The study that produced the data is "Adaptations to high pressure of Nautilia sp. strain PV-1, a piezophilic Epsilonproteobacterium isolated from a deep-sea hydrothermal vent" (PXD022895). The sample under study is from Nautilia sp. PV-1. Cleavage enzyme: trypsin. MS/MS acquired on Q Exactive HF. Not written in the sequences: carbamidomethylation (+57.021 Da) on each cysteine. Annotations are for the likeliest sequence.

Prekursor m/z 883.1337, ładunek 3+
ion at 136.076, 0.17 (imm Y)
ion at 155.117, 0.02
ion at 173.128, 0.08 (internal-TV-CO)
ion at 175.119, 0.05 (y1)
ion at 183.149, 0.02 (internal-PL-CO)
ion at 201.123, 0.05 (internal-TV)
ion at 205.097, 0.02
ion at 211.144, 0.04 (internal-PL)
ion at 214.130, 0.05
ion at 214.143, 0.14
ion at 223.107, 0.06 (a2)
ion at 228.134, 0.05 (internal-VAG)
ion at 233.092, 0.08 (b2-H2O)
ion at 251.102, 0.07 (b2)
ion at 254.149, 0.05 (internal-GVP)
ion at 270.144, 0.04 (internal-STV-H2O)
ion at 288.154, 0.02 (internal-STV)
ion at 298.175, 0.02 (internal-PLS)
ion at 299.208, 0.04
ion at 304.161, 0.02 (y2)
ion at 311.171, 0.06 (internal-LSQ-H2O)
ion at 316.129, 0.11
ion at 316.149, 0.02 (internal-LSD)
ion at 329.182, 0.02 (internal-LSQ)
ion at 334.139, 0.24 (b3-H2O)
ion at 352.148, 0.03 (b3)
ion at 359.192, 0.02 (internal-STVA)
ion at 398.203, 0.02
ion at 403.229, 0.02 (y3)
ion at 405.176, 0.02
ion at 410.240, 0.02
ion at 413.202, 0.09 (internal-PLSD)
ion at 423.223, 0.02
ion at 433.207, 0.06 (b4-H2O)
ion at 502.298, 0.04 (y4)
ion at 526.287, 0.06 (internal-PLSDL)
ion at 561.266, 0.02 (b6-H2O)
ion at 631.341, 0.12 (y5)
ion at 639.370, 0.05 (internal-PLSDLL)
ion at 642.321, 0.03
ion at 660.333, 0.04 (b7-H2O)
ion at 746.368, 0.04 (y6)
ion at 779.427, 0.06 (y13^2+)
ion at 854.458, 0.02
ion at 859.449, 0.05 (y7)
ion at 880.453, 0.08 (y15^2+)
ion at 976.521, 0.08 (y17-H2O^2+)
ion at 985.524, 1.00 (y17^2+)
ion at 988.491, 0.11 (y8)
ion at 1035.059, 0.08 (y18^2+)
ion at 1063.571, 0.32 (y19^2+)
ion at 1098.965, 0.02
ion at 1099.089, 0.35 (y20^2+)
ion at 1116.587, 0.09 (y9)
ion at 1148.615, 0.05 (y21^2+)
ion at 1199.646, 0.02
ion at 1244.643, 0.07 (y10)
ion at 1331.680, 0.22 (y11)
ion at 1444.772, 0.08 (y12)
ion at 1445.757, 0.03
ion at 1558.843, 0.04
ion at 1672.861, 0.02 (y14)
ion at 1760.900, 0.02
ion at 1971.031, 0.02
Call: YSTVAGVPLSDLLSQKEIDEVVER (0.99)
PTMs: none | Chemical formula: C116H191N29O41 | Precursor error: +1.5 ppm | Intensity explained: 87% | Source protein: Malate dehydrogenase (mdh, B9L5I9) | Position in protein: 186-209 | Stretches of unproven order: Y1-S2, P8-L9